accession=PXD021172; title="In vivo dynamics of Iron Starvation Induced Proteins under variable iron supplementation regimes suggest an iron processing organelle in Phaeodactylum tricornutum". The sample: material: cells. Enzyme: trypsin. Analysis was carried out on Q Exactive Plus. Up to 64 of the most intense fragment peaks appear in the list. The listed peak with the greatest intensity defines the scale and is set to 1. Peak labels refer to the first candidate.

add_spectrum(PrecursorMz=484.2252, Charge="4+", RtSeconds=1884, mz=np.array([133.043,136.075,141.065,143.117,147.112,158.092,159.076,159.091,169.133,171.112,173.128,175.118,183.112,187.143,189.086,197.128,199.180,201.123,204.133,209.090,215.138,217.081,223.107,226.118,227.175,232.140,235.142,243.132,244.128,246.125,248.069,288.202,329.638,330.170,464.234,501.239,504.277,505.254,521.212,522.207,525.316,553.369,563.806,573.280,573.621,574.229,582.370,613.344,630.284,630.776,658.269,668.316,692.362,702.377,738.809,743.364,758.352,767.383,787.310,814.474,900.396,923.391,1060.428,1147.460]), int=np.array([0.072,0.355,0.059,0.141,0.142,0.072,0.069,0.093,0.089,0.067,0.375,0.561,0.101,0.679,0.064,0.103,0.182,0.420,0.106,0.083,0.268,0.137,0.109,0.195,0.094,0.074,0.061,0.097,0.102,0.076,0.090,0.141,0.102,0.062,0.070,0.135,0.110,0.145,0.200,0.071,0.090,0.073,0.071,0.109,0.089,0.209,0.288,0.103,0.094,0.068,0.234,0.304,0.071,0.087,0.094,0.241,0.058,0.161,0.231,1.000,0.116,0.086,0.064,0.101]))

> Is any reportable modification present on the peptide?
Yes - carbamidomethylation on C9 and carbamidomethylation on C13.

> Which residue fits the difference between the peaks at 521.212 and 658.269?
Gap 137.057: histidine (H), residue mass 137.059.

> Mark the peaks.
{"Imm-C(cam)": 133.043, "y(1)-17": 158.092, "y(1)": 175.118, "a(2)": 187.143, "b(2)-18": 197.128, "b(2)": 215.138, "y(5)^2": 329.638, "b(3)": 330.170, "y(4)": 521.212, "y(8)-17^2": 522.207, "y(9)^2": 574.229, "b(11)-17^2": 630.284, "y(10)^2": 630.776, "y(5)": 658.269, "y(12)^2": 738.809, "y(6)": 787.310, "y(7)": 900.396, "y(8)": 1060.428, "y(9)": 1147.460}

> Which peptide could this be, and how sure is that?
TLDKSEISC(+57.02)IEHC(+57.02)ADR (99%)

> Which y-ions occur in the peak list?
y1, y4, y5, y6, y7, y8, y9, y10 and y12.

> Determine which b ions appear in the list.
b2 and b3.

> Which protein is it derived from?
Mitochondrial import inner membrane translocase subunit (PHATRDRAFT_22027, B7G5E1), residues 50 to 65.

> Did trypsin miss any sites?
Cleavage was missed after K4, for a total of 1.